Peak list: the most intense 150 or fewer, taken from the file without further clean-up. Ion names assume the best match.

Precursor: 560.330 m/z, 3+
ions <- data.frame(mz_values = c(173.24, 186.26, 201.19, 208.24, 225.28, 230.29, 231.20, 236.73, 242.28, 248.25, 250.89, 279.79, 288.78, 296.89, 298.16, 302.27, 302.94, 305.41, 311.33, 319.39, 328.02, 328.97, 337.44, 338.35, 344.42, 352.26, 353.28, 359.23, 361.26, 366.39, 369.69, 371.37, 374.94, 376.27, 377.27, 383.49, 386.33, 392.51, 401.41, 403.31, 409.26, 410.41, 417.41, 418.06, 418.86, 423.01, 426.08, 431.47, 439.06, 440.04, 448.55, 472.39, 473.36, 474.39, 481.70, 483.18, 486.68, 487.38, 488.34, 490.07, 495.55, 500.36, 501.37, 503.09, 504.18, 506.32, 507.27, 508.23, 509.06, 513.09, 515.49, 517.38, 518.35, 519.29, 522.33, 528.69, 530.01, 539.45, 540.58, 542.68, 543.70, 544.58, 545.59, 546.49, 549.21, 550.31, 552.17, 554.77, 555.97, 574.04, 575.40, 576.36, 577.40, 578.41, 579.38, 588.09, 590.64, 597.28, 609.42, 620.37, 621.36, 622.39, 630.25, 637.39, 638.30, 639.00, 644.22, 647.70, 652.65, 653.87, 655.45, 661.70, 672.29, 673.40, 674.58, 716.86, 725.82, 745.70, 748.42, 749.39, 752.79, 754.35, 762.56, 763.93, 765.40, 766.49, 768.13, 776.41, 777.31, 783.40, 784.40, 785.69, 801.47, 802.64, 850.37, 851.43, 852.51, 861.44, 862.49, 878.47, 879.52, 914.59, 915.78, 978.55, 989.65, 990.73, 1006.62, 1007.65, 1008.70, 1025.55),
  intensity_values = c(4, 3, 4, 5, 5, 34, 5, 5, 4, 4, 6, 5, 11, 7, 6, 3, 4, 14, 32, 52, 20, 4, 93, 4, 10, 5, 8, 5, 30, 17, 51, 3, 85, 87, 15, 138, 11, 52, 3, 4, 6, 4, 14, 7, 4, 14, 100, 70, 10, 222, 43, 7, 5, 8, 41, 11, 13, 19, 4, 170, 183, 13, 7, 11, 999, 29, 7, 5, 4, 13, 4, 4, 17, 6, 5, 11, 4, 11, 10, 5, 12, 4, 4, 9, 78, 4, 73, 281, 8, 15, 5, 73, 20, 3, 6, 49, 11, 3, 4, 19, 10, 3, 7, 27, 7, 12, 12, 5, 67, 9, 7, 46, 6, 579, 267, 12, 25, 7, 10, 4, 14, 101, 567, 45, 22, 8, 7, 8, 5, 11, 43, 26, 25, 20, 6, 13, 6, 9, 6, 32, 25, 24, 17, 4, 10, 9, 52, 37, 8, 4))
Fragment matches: 376.27 = y1; 576.36 = y3; 673.40 = y4; 337.44 = y4++; 801.47 = y5; 914.59 = y6; 637.39 = b3; 319.39 = b3++; 765.40 = b4; 383.49 = b4++; 878.47 = b5; 440.04 = b5++; 1006.62 = b6; 504.18 = b6++; 588.09 = b8++; 652.65 = b9++; 784.40 = y5-NH3; 426.08 = y9-H2O+++; 554.77 = parent-H2O+++; 377.27 = y1 M+1; 577.40 = y3 M+1; 638.30 = b3 M+1; 674.58 = y4 M+1; 766.49 = b4 M+1; 915.78 = y6 M+1; 1007.65 = b6 M+1
Suggested sequence: [TMT6plex]-RNHQLQPAEK[TMT6plex] (confidence 99%)
Mods: a TMT 6/10/11-plex tag on the N-terminus and a TMT 6/10/11-plex tag on K10; Monoisotopic mass: 1677.9680 Da; Matched intensity: 56%; Backbone bonds with an ion: 7 of 9; Precursor neutral mass: 1677.968 Da; Residues whose order the peaks leave open: R1-H3

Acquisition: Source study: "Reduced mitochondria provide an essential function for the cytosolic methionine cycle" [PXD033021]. Sample source (organism): Paratrimastix pyriformis. The sample: material: cells; tmt channels: differential centrifugation subcellular fractions (LOPIT). Proteins were digested with trypsin. Spectra were recorded on Orbitrap Fusion using CID fragmentation. MS2 resolution: low (0.5 m/z tolerance).